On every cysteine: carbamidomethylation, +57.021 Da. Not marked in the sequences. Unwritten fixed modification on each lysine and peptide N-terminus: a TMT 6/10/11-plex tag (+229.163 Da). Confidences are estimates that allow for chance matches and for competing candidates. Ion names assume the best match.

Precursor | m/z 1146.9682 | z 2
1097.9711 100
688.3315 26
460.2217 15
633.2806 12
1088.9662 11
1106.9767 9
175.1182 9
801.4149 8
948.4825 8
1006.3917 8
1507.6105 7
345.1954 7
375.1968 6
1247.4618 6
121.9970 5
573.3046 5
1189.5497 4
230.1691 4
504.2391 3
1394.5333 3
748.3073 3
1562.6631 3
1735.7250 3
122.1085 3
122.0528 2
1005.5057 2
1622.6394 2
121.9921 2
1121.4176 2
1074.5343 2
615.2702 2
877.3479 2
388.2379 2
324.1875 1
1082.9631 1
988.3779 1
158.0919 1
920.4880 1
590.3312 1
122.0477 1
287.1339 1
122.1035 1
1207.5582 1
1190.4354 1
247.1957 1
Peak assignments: y1 175.1182, y3 375.1968, y4 504.2391, y5 633.2806, y6 748.3073, y7 877.3479, y8 1006.3917, y9 1121.4176, b1 345.1954, b2 460.2217, b3 573.3046, b4 688.3315, b5 801.4149, b6 948.4825, b7 1005.5057, y1-NH3 158.0919, y2-NH3 287.1339, y5-H2O 615.2702, y8-H2O 988.3779, y10-H3PO4 1190.4354, y11-H3PO4 1247.4618, y12-H3PO4 1394.5333, y13-H3PO4 1507.6105, y14-H3PO4 1622.6394, y15-H3PO4 1735.7250, b8-H3PO4 1074.5343, b9-H3PO4 1189.5497, b12-H3PO4 1562.6631, a6 920.4880, p-H3PO4 2+ 1097.9711, tag ion 230.1691
Assignment: DDIDLFGS[Phospho]DEEDEEAER [0.99]
Mods: phosphorylation on S8
Molecular formula: C88[13C]4H139N21[15N]O44P
Error: +2.7 ppm
Cleavages seen: 15 of 16
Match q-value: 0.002
Protein match: Eukaryotic translation elongation factor 1 delta a (Guanine nucleotide exchange protein) isoform X1 (eef1da, A0A8M6Z1P2)
Residues: 339-355
Protein's organism: Danio rerio
Specificity: one end was not made by the enzyme

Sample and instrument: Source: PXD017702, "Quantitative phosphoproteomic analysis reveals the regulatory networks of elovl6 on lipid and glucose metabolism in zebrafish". The biological material was derived from Danio rerio. Experimental condition: material: liver; extract: IMAC phosphopeptide enrichment; tmt mix: wild type and elovl6 knockout livers. The digesting enzyme was trypsin. Spectra were acquired by HCD fragmentation; the instrument was Q Exactive Plus.